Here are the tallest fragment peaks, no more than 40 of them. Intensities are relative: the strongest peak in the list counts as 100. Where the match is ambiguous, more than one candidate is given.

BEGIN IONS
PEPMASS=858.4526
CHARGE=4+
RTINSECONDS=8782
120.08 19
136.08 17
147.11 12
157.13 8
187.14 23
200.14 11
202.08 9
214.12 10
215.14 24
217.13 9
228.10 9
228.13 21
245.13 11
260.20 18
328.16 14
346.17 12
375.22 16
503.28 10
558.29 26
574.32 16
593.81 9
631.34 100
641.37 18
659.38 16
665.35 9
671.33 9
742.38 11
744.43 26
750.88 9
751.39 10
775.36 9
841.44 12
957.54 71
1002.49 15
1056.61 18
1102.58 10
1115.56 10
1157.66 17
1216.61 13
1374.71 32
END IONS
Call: LTPFTVSENLNLALNSASAIGC[Carbamidomethyl]TVVNIGAQDLK [very likely]
Elemental formula: C149H248N40O50S; Intensity explained: 79%; Bond coverage: 15 of 32; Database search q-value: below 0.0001; Protein: Plastin-1 (Pls1, Q3V0K9); Neutral mass: 3429.781 Da
Peak identities: 120.08 = Imm-F, 147.11 = y1+, 187.14 = a2+, 200.14 = int(NL-CO), 202.08 = int(NS), 214.12 = int(VN), 215.14 = b2+, 217.13 = int(PF-CO), 228.13 = int(NL), 245.13 = int(PF), 260.20 = y2+, 328.16 = int(TPF-H2O), 346.17 = int(TPF), 375.22 = y3+, 503.28 = y4+, 574.32 = y5+, 631.34 = y6+, 641.37 = b6-H2O+, 659.38 = b6+, 744.43 = y7+, 841.44 = y8-NH3+, 957.54 = y9+, 1056.61 = y10+, 1102.58 = b10+, 1157.66 = y11+, 1216.61 = b11+, 1374.71 = y13+

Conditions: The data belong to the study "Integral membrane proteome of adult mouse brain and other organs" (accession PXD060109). Taxonomy: Mus musculus. The sample: genotype: wild type; material: kidney; extract: integral membrane fraction (carbonate-extracted); time: adult. Digestion protease: trypsin.